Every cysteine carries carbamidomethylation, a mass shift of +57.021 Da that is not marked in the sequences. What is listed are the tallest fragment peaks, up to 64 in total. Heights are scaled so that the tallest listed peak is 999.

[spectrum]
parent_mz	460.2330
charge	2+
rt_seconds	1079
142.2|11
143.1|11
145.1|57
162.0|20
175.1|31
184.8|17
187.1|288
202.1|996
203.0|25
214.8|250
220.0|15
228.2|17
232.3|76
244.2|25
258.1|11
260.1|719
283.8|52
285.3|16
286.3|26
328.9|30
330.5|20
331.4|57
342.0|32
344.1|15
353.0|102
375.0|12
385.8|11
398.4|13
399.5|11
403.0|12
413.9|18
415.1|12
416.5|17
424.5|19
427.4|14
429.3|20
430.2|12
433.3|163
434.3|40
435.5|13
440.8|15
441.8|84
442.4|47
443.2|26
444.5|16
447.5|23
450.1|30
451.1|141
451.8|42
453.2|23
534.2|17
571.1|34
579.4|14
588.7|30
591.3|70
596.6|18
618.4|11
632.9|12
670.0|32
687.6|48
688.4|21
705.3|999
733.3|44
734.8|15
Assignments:
175.1  y1+ +R
232.3  y2+ +G
331.4  y3+ +V
591.3  y5+ +EM
705.3  y6+ +N
353.0  y6++
214.8  b2+ +TI
187.1  a2+
451.1  p-H2O++
Best candidate: TINEMVGR
Confidence in the match: 80%
Competing matches: -

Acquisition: Sampled organism(s): Trichococcus patagoniensis. Experimental condition: strain: DSM 18806T; material: cells; treatment: growth at 30 °C; extract: French press lysate, in-gel tryptic digest; fraction: gel slice d. Enzyme: trypsin. Acquisition: CID on LTQ Orbitrap. Fragment masses are of low resolution, good to about 0.5 m/z.